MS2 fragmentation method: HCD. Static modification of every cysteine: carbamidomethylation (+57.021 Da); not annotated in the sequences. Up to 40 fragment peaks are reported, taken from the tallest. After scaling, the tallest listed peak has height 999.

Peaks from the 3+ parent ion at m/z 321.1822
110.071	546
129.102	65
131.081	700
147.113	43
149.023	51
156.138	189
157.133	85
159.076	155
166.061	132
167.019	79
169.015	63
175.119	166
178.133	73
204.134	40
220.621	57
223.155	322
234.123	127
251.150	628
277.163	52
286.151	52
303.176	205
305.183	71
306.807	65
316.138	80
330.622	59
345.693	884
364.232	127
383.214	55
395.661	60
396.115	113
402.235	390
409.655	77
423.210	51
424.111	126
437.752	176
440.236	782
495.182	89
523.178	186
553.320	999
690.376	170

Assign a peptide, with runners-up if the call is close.
SALHIHQR, high

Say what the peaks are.
553.320 (y4+), 345.693 (y5++), 440.236 (y3+), 131.081 (a2+), 251.150 (int. LH), 110.071 (imm(H)), 402.235 (y6++), 223.155 (int. LH-CO), 303.176 (y2+), 437.752 (y7++), 690.376 (y5+), 175.119 (y1+), 159.076 (b2+), 364.232 (int. LHI), 220.621 (y3++), 277.163 (y4++), 286.151 (y2-NH3+), 423.210 (y3-NH3+)

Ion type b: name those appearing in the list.
b2.

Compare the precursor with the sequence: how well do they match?
Theoretical m/z 321.1824; mass error -0.6 ppm.

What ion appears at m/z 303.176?
The m/z 303.176 peak is y2+, meaning the last 2 residues (QR), charge 1+.

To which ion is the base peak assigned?
The m/z 553.320 peak is y4+, meaning the last 4 residues (IHQR), charge 1+.